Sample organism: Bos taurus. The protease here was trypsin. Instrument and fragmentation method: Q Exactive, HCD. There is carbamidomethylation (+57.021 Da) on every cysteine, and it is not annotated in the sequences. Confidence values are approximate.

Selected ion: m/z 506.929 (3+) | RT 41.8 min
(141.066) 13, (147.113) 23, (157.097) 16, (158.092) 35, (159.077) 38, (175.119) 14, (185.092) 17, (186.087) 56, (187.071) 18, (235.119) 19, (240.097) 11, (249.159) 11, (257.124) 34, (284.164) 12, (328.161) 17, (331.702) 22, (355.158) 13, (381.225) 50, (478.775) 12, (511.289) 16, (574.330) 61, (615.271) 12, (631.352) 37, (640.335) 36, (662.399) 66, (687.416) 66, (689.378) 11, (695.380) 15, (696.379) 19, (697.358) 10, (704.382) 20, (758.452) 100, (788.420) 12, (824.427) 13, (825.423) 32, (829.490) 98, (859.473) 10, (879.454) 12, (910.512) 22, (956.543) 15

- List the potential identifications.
  1) SPVAGVEGCPALPHK | very strong

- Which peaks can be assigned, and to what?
  147.113  y1
157.097  a2
185.092  b2
284.164  b3
331.702  y6 2+
381.225  y3
511.289  b6
640.335  b7
662.399  y6
697.358  b8
879.454  y8
Looks chimeric with: NAAALSQALR/2 at m/z 507.79, with y1 175.119, b2 186.087, b3 257.124, b4 328.161, y5 574.330, y6 687.416, y7 758.452, y8 829.490